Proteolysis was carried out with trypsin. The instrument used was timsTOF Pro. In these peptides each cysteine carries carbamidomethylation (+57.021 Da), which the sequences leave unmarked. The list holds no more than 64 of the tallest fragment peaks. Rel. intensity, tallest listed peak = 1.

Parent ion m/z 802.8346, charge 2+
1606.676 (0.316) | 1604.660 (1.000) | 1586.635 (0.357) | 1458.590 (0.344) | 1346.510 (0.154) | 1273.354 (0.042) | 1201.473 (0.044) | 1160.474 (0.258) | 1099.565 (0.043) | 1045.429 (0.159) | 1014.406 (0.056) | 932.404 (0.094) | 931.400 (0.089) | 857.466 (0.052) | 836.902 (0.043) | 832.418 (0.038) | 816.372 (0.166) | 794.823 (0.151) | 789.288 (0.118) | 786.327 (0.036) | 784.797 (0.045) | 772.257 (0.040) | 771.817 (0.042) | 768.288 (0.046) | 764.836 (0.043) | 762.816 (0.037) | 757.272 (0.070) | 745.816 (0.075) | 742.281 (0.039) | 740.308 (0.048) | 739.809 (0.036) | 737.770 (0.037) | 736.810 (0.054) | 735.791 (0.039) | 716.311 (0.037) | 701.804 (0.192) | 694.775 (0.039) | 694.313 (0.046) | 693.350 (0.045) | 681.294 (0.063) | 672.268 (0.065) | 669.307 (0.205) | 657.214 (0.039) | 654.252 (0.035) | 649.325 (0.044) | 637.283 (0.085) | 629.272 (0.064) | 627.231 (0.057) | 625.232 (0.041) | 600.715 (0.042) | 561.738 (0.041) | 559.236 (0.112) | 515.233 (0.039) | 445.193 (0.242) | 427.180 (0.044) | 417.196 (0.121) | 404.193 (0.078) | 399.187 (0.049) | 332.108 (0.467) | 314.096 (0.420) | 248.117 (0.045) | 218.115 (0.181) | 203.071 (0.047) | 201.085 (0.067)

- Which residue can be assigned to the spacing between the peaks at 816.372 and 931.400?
  With a residue mass of 115.027, aspartate (D) matches the gap of 115.028.

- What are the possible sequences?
  DSEINDDFHQWAQ (secure)

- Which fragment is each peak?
  218.115 is y2, 404.193 is y3, 669.307 is y5, 816.372 is y6, 931.400 is y7, 1160.474 is y9, 637.283 is y10^2, 701.804 is y11^2, 332.108 is b3, 445.193 is b4, 559.236 is b5, 789.288 is b7, 1201.473 is b10, 1458.590 is b12, 201.085 is y2-NH3, 736.810 is y12-NH3^2, 314.096 is b3-H2O, 427.180 is b4-H2O, 772.257 is b7-NH3, 417.196 is a4, 1604.660 is prec, 932.404 is y7 M+1

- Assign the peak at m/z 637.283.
  The peak at m/z 637.283 is y10^2: the last 10 residues (INDDFHQWAQ), charge 2+.

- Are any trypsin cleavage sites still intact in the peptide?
  No.